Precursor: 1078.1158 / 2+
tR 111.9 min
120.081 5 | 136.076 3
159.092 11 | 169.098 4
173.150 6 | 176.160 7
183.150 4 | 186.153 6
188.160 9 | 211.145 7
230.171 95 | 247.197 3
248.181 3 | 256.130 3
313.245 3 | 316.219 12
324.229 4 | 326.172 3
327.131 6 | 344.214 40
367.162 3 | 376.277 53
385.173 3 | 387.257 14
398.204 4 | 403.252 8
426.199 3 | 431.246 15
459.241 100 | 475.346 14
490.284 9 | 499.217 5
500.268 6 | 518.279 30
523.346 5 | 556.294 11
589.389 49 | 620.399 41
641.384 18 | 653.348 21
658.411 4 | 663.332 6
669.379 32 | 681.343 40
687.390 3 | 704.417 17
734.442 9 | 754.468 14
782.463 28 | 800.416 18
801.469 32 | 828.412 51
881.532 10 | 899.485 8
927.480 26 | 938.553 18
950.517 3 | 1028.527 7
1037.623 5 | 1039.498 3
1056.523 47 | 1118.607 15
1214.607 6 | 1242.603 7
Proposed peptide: [TMT6plex]-NDPLLVGVPASENPFK[TMT6plex]
Conf.: very high
Other contenders: none found
Modified residues: a TMT 6/10/11-plex tag on the N-terminus and a TMT 6/10/11-plex tag on K16; Formula: C93[13C]8H161N21[15N]2O28; Theoretical neutral mass: 2154.2090 Da; Cleavages seen: 13 of 15; Neutral mass: 2154.217 Da
Assigned peaks:
120.081 5 (imm F) | 136.076 3 (none)
159.092 11 (none) | 169.098 4 (none)
173.150 6 (none) | 176.160 7 (none)
183.150 4 (none) | 186.153 6 (none)
188.160 9 (none) | 211.145 7 (none)
230.171 95 (intact tag) | 247.197 3 (none)
248.181 3 (none) | 256.130 3 (internal PAS)
313.245 3 (none) | 316.219 12 (a1)
324.229 4 (internal PLL) | 326.172 3 (internal DPL)
327.131 6 (none) | 344.214 40 (b1)
367.162 3 (none) | 376.277 53 (y1)
385.173 3 (internal PASE) | 387.257 14 (none)
398.204 4 (none) | 403.252 8 (none)
426.199 3 (none) | 431.246 15 (a2)
459.241 100 (b2) | 475.346 14 (none)
490.284 9 (none) | 499.217 5 (internal PASEN)
500.268 6 (none) | 518.279 30 (none)
523.346 5 (y2) | 556.294 11 (b3)
589.389 49 (none) | 620.399 41 (y3)
641.384 18 (a4) | 653.348 21 (none)
658.411 4 (none) | 663.332 6 (none)
669.379 32 (b4) | 681.343 40 (none)
687.390 3 (y11^2) | 704.417 17 (none)
734.442 9 (y4) | 754.468 14 (a5)
782.463 28 (b5) | 800.416 18 (none)
801.469 32 (none) | 828.412 51 (none)
881.532 10 (b6) | 899.485 8 (none)
927.480 26 (none) | 938.553 18 (b7)
950.517 3 (y6) | 1028.527 7 (none)
1037.623 5 (b8) | 1039.498 3 (none)
1056.523 47 (none) | 1118.607 15 (y8)
1214.607 6 (none) | 1242.603 7 (none)
Probable co-eluting peptide: [TMT6plex]-NSSYFVEWIPNNVK[TMT6plex] (2+), giving y2 475.346, b3 518.279, y3 589.389, b4 681.343, b5 828.412, b6 927.480, b7 1056.523, b8 1242.603

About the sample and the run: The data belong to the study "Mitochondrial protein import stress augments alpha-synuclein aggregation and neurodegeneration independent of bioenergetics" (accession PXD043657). The specimen is from Mus musculus. Conditions of this sample: material: spinal cord, Triton X-100 insoluble fraction; extract: 0.5% Triton X-100 insoluble fraction. Protein cleavage by trypsin. The peptides were measured on Orbitrap Fusion Lumos.